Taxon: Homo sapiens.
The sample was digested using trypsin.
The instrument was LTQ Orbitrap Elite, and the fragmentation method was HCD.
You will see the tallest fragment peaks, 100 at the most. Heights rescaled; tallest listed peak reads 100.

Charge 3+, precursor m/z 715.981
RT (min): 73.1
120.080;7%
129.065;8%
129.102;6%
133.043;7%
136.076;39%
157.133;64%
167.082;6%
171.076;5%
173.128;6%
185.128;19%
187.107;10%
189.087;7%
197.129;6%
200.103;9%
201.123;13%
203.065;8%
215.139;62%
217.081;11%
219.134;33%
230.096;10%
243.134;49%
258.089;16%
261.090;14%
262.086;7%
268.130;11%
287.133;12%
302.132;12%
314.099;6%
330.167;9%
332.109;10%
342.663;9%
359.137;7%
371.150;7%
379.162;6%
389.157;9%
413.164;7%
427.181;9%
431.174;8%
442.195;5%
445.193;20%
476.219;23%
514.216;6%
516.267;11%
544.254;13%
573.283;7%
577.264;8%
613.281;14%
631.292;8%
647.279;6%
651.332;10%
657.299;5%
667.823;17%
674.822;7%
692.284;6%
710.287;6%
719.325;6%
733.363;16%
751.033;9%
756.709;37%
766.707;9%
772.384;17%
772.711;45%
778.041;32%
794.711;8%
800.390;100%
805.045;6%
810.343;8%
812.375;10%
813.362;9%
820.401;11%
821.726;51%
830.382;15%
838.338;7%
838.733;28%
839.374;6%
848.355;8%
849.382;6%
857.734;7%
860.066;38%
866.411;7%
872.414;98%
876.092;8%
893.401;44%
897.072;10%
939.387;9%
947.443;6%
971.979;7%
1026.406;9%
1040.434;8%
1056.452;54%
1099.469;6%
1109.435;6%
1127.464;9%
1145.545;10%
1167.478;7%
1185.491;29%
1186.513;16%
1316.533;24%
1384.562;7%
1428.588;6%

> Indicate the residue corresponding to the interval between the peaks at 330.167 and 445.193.
They sit 115.026 apart, and that matches aspartate (D) (residue mass 115.027).

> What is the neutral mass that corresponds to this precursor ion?
Neutral mass: 2144.921 Da; formula: (m/z − 1.00728) × 3.

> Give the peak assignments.
219.134: y2 +TV, 379.162: y3 +C[+57.0215], 476.219: y4 +P, 577.264: y5 +T, 733.363: y6 +R, 893.401: y7 +C[+57.0215], 1056.452: y8 +Y, 1185.491: y9 +E, 1316.533: y10 +M, 243.134: b2 +LE, 330.167: b3 +S, 445.193: b4 +D, 544.254: b5 +V, 631.292: b6 +S, 830.382: b8 +AQ, 201.123: y2-H2O, 1167.478: y9-H2O, 427.181: b4-H2O, 613.281: b6-H2O, 812.375: b8-H2O, 813.362: b8-NH3, 215.139: a2, 516.267: a5, 287.133: internal SAQ, 302.132: internal SDV, 314.099: internal ESD-H2O, 332.109: internal ESD, 359.137: internal TPC[+57.0215], 431.174: internal ESDV, 133.043: immonium C(cam), 136.076: immonium Y

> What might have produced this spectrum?
LESDVSAQMEYC[+57.0215]RTPC[+57.0215]TV
Chance of being right: 99%

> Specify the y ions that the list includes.
y2, y3, y4, y5, y6, y7, y8, y9 and y10.